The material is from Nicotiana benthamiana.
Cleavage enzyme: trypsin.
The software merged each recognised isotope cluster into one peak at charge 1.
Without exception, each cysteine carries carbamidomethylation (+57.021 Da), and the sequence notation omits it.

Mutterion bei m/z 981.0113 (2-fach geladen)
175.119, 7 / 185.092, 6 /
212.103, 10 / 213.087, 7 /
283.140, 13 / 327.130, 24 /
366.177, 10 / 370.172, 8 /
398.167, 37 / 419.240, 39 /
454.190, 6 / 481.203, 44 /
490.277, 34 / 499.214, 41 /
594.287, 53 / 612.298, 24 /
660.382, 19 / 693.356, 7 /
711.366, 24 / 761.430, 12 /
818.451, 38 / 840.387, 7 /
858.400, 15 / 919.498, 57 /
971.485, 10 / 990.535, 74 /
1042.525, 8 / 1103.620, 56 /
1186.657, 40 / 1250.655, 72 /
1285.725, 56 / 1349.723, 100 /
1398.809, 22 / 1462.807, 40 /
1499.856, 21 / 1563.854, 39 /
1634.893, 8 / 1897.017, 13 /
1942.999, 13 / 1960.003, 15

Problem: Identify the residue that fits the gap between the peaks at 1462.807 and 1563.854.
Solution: Measured gap 101.047 versus residue mass 101.048: a match to threonine (T).

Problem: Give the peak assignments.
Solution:
y1: 175.119
a2: 185.092
internal PN: 212.103
b2: 213.087
internal PNA: 283.140
b3: 327.130
a4: 370.172
b4: 398.167
y3: 419.240
b5-H2O: 481.203
y4: 490.277
b5: 499.214
b6-H2O: 594.287
b6: 612.298
y6: 660.382
b7-H2O: 693.356
b7: 711.366
y7: 761.430
y8: 818.451
b8-H2O: 840.387
b8: 858.400
y9: 919.498
b9: 971.485
y10: 990.535
b10: 1042.525
y11: 1103.620
y12-CH4SO: 1186.657
y12: 1250.655
y13-CH4SO: 1285.725
y13: 1349.723
y14-CH4SO: 1398.809
y14: 1462.807
y15-CH4SO: 1499.856
y15: 1563.854
y16: 1634.893

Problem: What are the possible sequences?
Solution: DPNATIVM(ox)LATGTGIAPFR (99%)

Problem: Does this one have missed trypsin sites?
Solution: No missed sites.